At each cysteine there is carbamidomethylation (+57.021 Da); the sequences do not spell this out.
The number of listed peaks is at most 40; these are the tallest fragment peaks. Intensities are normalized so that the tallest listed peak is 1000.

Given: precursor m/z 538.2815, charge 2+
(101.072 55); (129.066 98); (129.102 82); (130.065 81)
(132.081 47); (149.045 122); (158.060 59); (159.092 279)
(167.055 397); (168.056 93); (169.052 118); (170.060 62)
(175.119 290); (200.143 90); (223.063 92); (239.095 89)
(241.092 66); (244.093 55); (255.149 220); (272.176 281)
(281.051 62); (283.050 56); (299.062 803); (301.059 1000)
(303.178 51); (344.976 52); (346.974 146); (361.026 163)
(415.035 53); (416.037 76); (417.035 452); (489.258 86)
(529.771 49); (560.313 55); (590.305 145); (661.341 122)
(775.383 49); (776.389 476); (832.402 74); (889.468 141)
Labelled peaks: 175.119 is y1 | 560.313 is y4 | 776.389 is y6 | 889.468 is y7 | 272.176 is a2 | 529.771 is parent-17^2+ | 101.072 is immonium Q | 159.092 is immonium W
Peptide call: WLSEEQKR
Chance of being right: 99%
Modified residues: none; Formula: C47H74N14O15; Protein: Uncharacterized protein (CHLRE_12g495550v5, A8JDM3); Location: 59-66; Neutral mass: 1074.548 Da

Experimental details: The sample was prepared from Chlamydomonas reinhardtii. The study asks how different transition zone proteins control the protein composition of cilia in Chlamydomonas reinhardtii. Cilia were isolated from wild type and three transition zone mutants (tctn1, cep290, nphp4) and profiled by label-free proteomics. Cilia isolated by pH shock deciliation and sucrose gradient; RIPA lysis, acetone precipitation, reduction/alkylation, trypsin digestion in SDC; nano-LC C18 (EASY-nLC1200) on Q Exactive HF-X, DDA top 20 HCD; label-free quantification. Sample conditions: strain: 21gr (CC-1690, mt+); genotype: wild type; material: cilia. The peptides come from proteins digested with trypsin. Note that fragmentation was by HCD.